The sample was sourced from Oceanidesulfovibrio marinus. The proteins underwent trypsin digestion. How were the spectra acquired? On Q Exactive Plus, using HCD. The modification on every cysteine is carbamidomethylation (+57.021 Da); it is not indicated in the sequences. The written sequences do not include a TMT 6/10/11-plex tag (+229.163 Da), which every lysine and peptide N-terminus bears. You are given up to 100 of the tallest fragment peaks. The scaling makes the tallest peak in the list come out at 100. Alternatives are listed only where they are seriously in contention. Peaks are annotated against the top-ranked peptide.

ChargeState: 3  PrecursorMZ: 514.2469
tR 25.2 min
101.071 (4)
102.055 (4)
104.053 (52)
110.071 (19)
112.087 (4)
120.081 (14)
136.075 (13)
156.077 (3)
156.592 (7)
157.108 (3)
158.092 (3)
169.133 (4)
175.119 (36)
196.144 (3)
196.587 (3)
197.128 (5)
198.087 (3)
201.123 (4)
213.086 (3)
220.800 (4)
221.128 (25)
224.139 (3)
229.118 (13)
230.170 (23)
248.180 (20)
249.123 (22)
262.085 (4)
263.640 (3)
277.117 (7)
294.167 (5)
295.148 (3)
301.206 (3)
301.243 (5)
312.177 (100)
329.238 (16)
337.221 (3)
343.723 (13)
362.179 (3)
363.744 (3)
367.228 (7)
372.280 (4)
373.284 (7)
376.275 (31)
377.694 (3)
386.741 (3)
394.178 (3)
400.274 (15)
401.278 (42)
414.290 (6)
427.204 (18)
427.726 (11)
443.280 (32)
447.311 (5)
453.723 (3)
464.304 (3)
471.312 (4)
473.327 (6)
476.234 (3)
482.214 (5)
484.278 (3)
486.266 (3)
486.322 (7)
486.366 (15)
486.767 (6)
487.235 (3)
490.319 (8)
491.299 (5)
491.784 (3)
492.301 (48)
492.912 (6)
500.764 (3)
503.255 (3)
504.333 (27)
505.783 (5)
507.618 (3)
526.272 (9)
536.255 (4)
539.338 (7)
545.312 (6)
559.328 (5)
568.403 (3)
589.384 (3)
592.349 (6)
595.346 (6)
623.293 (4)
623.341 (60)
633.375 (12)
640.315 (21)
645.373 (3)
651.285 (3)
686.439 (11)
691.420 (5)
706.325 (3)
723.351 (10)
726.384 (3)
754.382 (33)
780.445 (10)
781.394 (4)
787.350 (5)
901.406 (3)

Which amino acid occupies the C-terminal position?
R = arginine.

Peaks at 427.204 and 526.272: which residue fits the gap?
Spacing 99.068 -> valine (V), residue mass 99.068.

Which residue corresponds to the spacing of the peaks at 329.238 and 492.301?
Gap 163.063: tyrosine (Y), residue mass 163.063.

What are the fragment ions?
mz,ion
175.119,y1
312.177,y2
156.592,y2++
427.204,y3
526.272,y4
263.640,y4++
640.315,y5
787.350,y6
394.178,y6++
329.238,b1
492.301,b2
623.341,b3
754.382,b4
157.108,y1-H2O
158.092,y1-NH3
294.167,y2-H2O
295.148,y2-NH3
623.293,y5-NH3
723.351,y6-CH4SO
362.179,y6-CH4SO++
301.243,a1
464.304,a2
595.346,a3
726.384,a4
492.912,prec-CH4SO+++
262.085,int(M(+15.99)N)
104.053,imm M
110.071,imm H
112.087,imm R-NH3
136.075,imm Y
230.170,intact tag

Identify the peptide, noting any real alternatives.
VYMMM(+15.99)NVDHR, 0.99